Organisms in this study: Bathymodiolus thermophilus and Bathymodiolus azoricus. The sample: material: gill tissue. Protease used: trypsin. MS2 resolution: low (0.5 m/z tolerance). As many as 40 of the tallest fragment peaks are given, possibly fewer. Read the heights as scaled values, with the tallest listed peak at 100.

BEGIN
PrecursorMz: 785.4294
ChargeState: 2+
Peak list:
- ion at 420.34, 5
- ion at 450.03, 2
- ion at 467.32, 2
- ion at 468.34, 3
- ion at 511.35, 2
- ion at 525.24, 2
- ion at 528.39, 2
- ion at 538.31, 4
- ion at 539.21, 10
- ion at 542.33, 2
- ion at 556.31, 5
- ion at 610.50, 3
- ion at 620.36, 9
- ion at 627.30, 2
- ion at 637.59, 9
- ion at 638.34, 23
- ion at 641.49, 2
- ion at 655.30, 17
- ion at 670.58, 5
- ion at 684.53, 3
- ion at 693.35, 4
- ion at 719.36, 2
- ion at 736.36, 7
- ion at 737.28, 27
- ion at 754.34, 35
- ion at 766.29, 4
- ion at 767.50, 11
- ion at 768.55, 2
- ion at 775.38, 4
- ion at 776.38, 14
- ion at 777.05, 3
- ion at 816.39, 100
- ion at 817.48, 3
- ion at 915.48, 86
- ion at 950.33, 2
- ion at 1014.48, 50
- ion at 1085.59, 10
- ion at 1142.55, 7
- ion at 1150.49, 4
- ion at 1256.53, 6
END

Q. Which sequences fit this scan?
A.
- IAENGAVVPVTVDASK | 99%

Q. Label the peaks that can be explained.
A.
y(4)	420.34
b(5)-18	467.32
b(5)-17	468.34
a(6)	528.39
b(6)-18	538.31
b(6)-17	539.21
b(6)	556.31
y(6)	620.36
a(7)	627.30
b(7)-17	638.34
b(7)	655.30
y(14)(2+)	693.35
y(7)	719.36
b(8)-18	736.36
b(8)-17	737.28
b(8)	754.34
parent-18(2+)	776.38
y(8)	816.39
y(8) iso1	817.48
y(9)	915.48
b(10)	950.33
y(10)	1014.48
y(11)	1085.59
y(12)	1142.55
b(12)	1150.49
y(13)	1256.53

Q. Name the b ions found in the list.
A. b6, b7, b8, b10 and b12.

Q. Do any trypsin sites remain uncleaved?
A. There are none.

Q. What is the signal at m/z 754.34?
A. The peak at m/z 754.34 is b(8): the first 8 residues (IAENGAVV), charge 1+.

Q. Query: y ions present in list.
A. y4, y6, y7, y8, y9, y10, y11, y12, y13 and y14.